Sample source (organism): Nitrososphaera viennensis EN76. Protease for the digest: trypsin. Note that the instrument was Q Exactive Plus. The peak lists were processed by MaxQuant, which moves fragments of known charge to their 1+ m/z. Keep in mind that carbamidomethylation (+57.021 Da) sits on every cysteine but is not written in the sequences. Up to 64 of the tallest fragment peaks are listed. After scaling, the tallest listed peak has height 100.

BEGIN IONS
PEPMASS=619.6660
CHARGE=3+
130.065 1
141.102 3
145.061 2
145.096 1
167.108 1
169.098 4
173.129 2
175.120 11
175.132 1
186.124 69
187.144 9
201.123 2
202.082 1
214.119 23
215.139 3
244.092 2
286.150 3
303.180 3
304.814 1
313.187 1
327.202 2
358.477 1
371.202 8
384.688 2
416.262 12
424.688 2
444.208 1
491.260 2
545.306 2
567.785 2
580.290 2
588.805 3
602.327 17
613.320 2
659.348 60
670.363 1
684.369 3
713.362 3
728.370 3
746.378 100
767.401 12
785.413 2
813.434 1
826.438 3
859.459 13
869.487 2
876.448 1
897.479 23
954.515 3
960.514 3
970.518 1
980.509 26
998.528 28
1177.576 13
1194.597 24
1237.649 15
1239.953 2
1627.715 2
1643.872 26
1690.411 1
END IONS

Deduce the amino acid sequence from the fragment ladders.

Precursor m/z 619.6660, charge 3+, neutral mass 1855.976 Da.

y series, read from the C-terminus, beginning at water plus a proton (19.018):
y1 175.120: +156.102 = R
y2 303.180: +128.060 = Q
y3 416.262: +113.082 = L/I
y4 545.306: +129.044 = E
y5 602.327: +57.021 = G
y6 659.348: +57.021 = G
y7 746.378: +87.030 = S
y8 859.459: +113.081 = L/I
y9 960.514: +101.055 = T
y ion 1643.872: +683.358 = residues not identified by this step
MH+ exceeds the last y ion by 213.11, corresponding to a gap (could be G + R, or N + V, in either order)

b series from the N-terminal end, starting value H+ (1.007):
b2 214.119: +213.112 = a gap (could be G + R, or N + V, in either order)
b3 327.202: +113.083 = L/I
b ion 713.362: +386.160 = residues not identified by this step
b ion 826.438: +113.076 = L/I
b ion 897.479: +71.041 = A
b ion 998.528: +101.049 = T

Sequence with mass gaps: [213.112]L[386.160]LATLSGGELQR. Read L as L or I.

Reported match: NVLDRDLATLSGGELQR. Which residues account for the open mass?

213.112: NV, 213.111 by calculation
386.160: DRD, 386.155 by calculation
Whole peptide: calculated 1855.975 Da, measured 1855.976.

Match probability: 99%
Assignments: y7 = 746.378 | a2 = 186.124 | y6 = 659.348 | b9 = 998.528 | y15 = 1643.872 | b9-H2O = 980.509 | b8 = 897.479 | b2 = 214.119 | y5 = 602.327 | b12-H2O = 1237.649 | y8 = 859.459 | y3 = 416.262 | y1 = 175.120 | int TL-CO = 187.144 | y2-NH3 = 286.150 | b7 = 826.438 | y7-H2O = 728.370 | b6 = 713.362 | y2 = 303.180 | y9 = 960.514 | int TL = 215.139 | a8 = 869.487 | int LS = 201.123 | b9-NH3++ = 491.260 | y4 = 545.306 | int GGE = 244.092 | b3 = 327.202 | int LS-CO = 173.129 | int SG = 145.061 | y15-H2O++ = 813.434 | int SGG = 202.082